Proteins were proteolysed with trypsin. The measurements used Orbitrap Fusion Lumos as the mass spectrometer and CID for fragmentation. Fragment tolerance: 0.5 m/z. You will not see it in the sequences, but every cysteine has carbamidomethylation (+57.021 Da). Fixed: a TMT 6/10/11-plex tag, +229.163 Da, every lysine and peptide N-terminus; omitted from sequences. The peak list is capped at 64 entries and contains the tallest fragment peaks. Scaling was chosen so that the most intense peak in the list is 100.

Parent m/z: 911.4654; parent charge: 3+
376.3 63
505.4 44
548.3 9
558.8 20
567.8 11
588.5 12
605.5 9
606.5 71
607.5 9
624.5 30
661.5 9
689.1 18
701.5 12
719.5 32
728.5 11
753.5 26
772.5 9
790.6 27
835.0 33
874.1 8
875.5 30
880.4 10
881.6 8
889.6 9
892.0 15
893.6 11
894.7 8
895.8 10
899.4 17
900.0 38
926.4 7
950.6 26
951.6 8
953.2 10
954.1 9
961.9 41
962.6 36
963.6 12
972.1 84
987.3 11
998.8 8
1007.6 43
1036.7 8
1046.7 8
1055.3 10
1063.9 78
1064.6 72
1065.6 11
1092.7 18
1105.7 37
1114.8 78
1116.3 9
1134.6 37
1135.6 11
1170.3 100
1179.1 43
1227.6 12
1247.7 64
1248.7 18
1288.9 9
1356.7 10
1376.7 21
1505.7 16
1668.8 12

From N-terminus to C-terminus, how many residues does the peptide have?
Number of residues: 19.

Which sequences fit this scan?
QLQEFSTAIEEYNCALTEK [confident]

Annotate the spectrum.
376.3 [y1]; 505.4 [y2]; 588.5 [y3-H2O]; 606.5 [y3]; 607.5 [y3 M+1]; 624.5 [b9++]; 689.1 [b10++]; 701.5 [y4-H2O]; 719.5 [y4]; 728.5 [b4]; 753.5 [b11++]; 772.5 [y5-H2O]; 790.6 [y5]; 835.0 [b12++]; 875.5 [b5]; 892.0 [b13++]; 950.6 [y6]; 951.6 [y6 M+1]; 962.6 [b6]; 963.6 [b6 M+1]; 972.1 [b14++]; 998.8 [b15-H2O++]; 1007.6 [b15++]; 1055.3 [b16-H2O++]; 1063.9 [b16++]; 1064.6 [y7]; 1065.6 [y7 M+1]; 1105.7 [b17-H2O++]; 1114.8 [b17++]; 1134.6 [b8]; 1135.6 [b8 M+1]; 1170.3 [b18-H2O++]; 1179.1 [b18++]; 1227.6 [y8]; 1247.7 [b9]; 1248.7 [b9 M+1]; 1356.7 [y9]; 1376.7 [b10]; 1505.7 [b11]; 1668.8 [b12]

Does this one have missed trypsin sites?
Missed sites: 0.

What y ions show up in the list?
y1, y2, y3, y4, y5, y6, y7, y8 and y9.

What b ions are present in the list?
b4, b5, b6, b8, b9, b10, b11, b12, b13, b14, b15, b16, b17 and b18.